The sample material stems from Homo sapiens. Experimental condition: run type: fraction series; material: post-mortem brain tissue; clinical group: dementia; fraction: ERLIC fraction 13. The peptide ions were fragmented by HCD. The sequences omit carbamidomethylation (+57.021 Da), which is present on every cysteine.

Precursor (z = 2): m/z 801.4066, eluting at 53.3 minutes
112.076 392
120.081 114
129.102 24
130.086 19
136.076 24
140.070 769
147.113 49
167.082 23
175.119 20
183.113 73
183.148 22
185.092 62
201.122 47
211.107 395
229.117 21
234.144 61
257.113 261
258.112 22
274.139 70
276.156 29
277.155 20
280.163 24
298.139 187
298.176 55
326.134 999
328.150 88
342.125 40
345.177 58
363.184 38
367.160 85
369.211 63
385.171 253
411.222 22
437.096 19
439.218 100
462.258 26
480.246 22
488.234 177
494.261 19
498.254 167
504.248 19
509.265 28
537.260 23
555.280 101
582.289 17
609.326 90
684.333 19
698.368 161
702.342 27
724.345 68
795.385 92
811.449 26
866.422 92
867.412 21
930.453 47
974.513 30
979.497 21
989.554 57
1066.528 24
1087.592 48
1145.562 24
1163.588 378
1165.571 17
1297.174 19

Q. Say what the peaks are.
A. y1 +K 147.113, y2 +S 234.144, y3 +E 363.184, y4 +V 462.258, y5 +F 609.326, y6 +D 724.345, y7 +A 795.385, y8 +A 866.422, y9 +L 979.497, y10 +S 1066.528, y11 +P 1163.588, b1 +(ac)-P 140.070, b2 +A 211.107, b3 +D 326.134, b4 +L 439.218, y1-H2O 129.102, y1-NH3 130.086, y3-H2O 345.177, a1 112.076, a2 183.113, a3 298.139, a4 411.222, int(PS-H2O) 167.082, int(PS) 185.092, int(SL) 201.122, int(DL) 229.117, int(LPS-H2O) 280.163, int(LPS) 298.176, int(PSLA) 369.211, immonium F 120.081

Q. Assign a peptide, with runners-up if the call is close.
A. {"(ac)-PADLPSLAADFVESK": 0.99}

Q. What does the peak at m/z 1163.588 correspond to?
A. m/z 1163.588 is due to y11, that is, the last 11 residues (PSLAADFVESK), charge 1+.

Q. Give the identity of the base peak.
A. m/z 326.134: b3, the first 3 residues (PAD), charge 1+.